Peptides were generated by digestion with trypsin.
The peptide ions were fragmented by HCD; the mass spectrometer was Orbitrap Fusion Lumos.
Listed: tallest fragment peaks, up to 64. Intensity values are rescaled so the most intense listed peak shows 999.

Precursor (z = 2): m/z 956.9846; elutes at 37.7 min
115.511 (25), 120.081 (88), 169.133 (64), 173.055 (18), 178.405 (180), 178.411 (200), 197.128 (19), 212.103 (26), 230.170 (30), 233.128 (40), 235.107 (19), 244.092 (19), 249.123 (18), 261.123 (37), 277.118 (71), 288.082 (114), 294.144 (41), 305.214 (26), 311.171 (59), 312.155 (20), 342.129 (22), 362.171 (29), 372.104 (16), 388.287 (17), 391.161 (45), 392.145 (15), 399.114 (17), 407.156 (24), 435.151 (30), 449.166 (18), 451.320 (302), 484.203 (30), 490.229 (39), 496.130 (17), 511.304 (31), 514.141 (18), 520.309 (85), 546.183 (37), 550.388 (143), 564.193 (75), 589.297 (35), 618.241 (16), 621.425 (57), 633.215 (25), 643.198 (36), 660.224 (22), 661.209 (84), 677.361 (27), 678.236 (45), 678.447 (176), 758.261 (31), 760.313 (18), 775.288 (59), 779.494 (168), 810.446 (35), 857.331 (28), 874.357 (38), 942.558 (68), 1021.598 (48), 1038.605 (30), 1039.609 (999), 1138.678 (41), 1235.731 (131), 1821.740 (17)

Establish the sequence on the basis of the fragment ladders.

The precursor appears at m/z 956.9846 with charge 2+; its neutral mass is 1911.955 Da.

y ions, from the C-terminus, starting at water plus a proton (19.018):
y1 451.320: +432.302 = K(+304.21)
y2 550.388: +99.068 = V
y3 621.425: +71.037 = A
y4 678.447: +57.022 = G
y5 779.494: +101.047 = T
y6 942.558: +163.064 = Y
y7 1039.609: +97.051 = P
y8 1138.678: +99.069 = V
y9 1235.731: +97.053 = P
Going from the last y ion to the whole peptide (MH+): 677.23 = an unassigned stretch

b fragments, read from the N-terminus, starting with one proton (1.007):
b2 173.055: +172.048 = a gap consistent with D + G
b3 288.082: +115.027 = D
b4 435.151: +147.069 = F
b5 564.193: +129.042 = E
b6 678.236: +114.043 = N
b7 775.288: +97.052 = P
b8 874.357: +99.069 = V

These singly charged ions give only part of the sequence: (172.048 Da)DFENPVPYTGAVK[TMTpro].

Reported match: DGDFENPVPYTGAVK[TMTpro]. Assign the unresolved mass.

172.048: DG, 172.048 by calculation
Peptide mass: 1911.954 Da (calculated).

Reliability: confident, 99%
Explained peaks: imm. F 120.08; internal PV-CO 169.13; b2 173.06; internal PV 197.13; internal NP 212.10; internal PY-CO 233.13; internal EN 244.09; internal FE-CO 249.12; internal PY 261.12; internal FE 277.12; b3 288.08; whole tag 305.21; internal NPV 311.17; internal PYT 362.17; internal FEN 391.16; internal DFE 392.15; a4 407.16; b4 435.15; internal GDFE 449.17; y1 451.32; internal PYTGA 490.23; y7-H2O^2+ 511.30; y7^2+ 520.31; b5-H2O 546.18; y2 550.39; b5 564.19; internal PYTGAV 589.30; y3 621.43; b6-H2O 660.22; b6-NH3 661.21; b6 678.24; y4 678.45; b7-NH3 758.26; b7 775.29; y5 779.49; b8-NH3 857.33; b8 874.36; y6 942.56; y7-H2O 1021.60; y7 1039.61; y8 1138.68; y9 1235.73